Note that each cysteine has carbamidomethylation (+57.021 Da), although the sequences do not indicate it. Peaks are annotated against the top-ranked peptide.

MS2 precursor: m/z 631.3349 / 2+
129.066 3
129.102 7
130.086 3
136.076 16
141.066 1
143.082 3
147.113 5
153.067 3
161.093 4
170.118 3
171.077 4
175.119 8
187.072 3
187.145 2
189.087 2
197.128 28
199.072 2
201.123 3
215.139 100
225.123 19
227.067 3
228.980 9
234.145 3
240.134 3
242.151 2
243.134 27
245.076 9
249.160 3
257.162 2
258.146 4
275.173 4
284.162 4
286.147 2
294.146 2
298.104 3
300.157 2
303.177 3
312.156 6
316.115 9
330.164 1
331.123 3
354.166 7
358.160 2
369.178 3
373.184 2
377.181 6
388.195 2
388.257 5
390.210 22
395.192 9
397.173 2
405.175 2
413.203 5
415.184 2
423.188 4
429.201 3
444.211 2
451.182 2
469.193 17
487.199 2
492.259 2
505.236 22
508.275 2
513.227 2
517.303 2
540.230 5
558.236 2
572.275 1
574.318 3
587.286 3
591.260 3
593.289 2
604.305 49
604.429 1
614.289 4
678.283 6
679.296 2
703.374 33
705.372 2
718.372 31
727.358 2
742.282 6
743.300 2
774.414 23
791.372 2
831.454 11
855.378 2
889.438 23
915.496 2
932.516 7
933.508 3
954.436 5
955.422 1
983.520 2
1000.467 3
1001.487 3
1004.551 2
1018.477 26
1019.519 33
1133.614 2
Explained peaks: 215.14 [a2], 1019.52 [y10], 718.37 [y7], 243.13 [b2], 225.12 [b2-H2O], 831.45 [y8], 932.52 [y9], 129.10 [y1-H2O], 312.16 [b3-H2O], 413.20 [b4-H2O], 147.11 [y1], 388.26 [y3], 275.17 [y2], 258.15 [y2-NH3], 574.32 [y5], 331.12 [internal SGGE], 130.09 [y1-NH3], 915.50 [y9-NH3], 257.16 [y2-H2O], 300.16 [internal GEL], 727.36 [b8-H2O], 517.30 [y4], 330.16 [b3]
What it could be: {"EISTLSGGELQK": "99%"}
PTMs: none; Chemical formula: C53H92N14O21; Share of listed intensity explained: 38%; Backbone bonds with an ion: 9 of 11; Stretches of unproven order: E1-I2, S6-G7

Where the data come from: Experimental condition: organism: Metallosphaera javensis and Candidatus Micrarchaeota ARM-1; material: whole cells; treatment: co-culture with symbiont ARM-1. Protein cleavage by trypsin. How were the spectra acquired? On Orbitrap Exploris 480, using HCD.